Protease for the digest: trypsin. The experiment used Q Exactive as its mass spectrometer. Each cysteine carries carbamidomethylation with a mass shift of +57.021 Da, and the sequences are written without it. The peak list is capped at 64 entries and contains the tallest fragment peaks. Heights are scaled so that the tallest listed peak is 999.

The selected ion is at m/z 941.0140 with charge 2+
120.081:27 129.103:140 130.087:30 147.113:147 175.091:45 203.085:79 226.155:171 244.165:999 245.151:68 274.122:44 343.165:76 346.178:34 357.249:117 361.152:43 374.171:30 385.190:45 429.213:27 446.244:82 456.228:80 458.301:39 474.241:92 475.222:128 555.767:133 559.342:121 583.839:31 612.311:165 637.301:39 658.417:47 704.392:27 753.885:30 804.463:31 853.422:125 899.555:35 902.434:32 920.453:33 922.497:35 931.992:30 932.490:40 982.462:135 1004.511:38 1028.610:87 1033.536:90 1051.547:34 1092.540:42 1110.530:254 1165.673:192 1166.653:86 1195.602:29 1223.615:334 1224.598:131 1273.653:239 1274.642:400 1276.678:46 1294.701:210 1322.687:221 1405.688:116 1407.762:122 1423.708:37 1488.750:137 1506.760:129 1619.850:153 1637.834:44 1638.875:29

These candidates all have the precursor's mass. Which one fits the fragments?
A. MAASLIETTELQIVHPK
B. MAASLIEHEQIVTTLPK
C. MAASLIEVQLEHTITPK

Choice B, MAASLIEHEQIVTTLPK. Tally of matched b and y ions: 12 for A, 26 for B and 16 for C.

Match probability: 0.99
Marked peaks: y1-H2O (129.103), y1-NH3 (130.087), y1 (147.113), a2 (175.091), b2 (203.085), y2-H2O (226.155), y2 (244.165), b3 (274.122), y3 (357.249), b4 (361.152), a5 (446.244), b5-H2O (456.228), y4 (458.301), b5 (474.241), b10^2 (555.767), y5 (559.342), b11^2 (612.311), y6 (658.417), y12^2 (704.392), b14-H2O^2 (753.885), y14^2 (804.463), b8 (853.422), y8 (899.555), p-H2O^2 (931.992), p-NH3^2 (932.490), b9 (982.462), y9 (1028.610), b10 (1110.530), y10 (1165.673), b11 (1223.615), y11-H2O (1276.678), y11 (1294.701), b12 (1322.687), b13-H2O (1405.688), y12 (1407.762), b13 (1423.708), b14-H2O (1506.760), b15-H2O (1619.850), b15 (1637.834)